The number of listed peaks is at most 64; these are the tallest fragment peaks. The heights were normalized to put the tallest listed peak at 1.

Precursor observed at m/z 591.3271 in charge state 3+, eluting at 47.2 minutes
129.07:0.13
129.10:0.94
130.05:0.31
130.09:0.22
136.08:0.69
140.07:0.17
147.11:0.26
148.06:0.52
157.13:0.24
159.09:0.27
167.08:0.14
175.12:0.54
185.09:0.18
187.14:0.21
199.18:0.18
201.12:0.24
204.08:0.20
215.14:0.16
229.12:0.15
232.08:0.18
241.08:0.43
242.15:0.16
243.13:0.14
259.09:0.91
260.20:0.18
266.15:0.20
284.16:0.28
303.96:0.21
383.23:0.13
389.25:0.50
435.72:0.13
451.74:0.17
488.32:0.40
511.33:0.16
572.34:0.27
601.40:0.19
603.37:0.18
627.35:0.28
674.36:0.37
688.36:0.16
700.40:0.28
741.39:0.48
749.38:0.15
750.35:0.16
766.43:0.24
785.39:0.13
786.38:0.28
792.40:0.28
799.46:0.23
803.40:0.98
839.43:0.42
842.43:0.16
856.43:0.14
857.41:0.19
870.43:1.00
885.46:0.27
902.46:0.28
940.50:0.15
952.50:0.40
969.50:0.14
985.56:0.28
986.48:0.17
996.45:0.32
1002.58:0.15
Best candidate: KSGVTVQVWKPSVVEE
Est. probability: 90%
Modified residues: none
Elemental formula: C80H130N20O25
Error: +4.4 ppm
Bond coverage: 5 of 15
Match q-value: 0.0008
Protein match: Synaptopodin-2 (Synpo2, Q91YE8)
Organism: Mus musculus
Residues whose order the peaks leave open: K1-V6, K10-E15
Assigned peaks:
| m/z | ion |
|---|---|
| 148.06 | y1 |
| 572.34 | b6 |
| 700.40 | b7 |
| 799.46 | b8 |
| 985.56 | b9 |
| 130.05 | y1-H2O |
| 259.09 | y2-H2O |
| 159.09 | Imm-W |
Probably mixed in: VRELENEVENEQKR [z=3] - y1 175.12, b5 627.35, y5 674.36, b6 741.39, y6 803.40, b7 870.43, b8 969.50

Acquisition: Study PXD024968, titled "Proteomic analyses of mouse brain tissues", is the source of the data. This one is from Mus musculus. The digest was prepared with trypsin. Acquisition: HCD on Q Exactive HF.